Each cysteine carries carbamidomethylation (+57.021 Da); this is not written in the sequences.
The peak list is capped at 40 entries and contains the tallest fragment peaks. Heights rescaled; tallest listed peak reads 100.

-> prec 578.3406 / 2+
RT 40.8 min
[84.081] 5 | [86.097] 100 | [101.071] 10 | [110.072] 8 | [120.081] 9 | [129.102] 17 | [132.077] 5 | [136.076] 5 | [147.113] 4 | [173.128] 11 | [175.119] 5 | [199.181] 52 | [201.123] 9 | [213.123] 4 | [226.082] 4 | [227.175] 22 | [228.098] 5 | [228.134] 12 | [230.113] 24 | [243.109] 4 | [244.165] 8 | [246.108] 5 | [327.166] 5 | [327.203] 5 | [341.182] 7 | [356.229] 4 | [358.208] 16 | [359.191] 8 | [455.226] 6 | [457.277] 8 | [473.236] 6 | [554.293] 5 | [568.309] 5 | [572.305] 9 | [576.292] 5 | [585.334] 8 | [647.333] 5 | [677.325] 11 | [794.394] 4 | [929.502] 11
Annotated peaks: 86.097 = immonium L/I | 199.181 = a2 | 230.113 = y2 | 227.175 = b2 | 358.208 = y3 | 228.134 = internal VQ | 929.502 = y9 | 173.128 = internal LS-CO | 101.071 = immonium Q | 201.123 = internal LS | 585.334 = y5 | 359.191 = internal LSGT | 457.277 = y4 | 341.182 = y3-NH3 | 228.098 = internal SGT-H2O | 327.203 = internal VQV | 568.309 = y5-NH3 | 246.108 = internal SGT | 84.081 = immonium K-NH3 | 356.229 = internal QVK
Best hit: ILSGTVQVKPN
ID confidence: very high, 99%
Mods: none | Elemental formula: C51H90N14O16 | Calculated mass: 1154.6659 Da | Matched intensity: 72% | Bonds covered: 5 of 10 | Peptide ends: one end was not made by the enzyme | Order taken from the database: S3-V6, P10-N11

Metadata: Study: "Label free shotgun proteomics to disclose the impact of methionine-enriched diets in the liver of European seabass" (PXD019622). organism=Dicentrarchus labrax. Experimental condition: material: liver; time: 85 days of feeding. Cleaved with trypsin. Spectra from Q Exactive.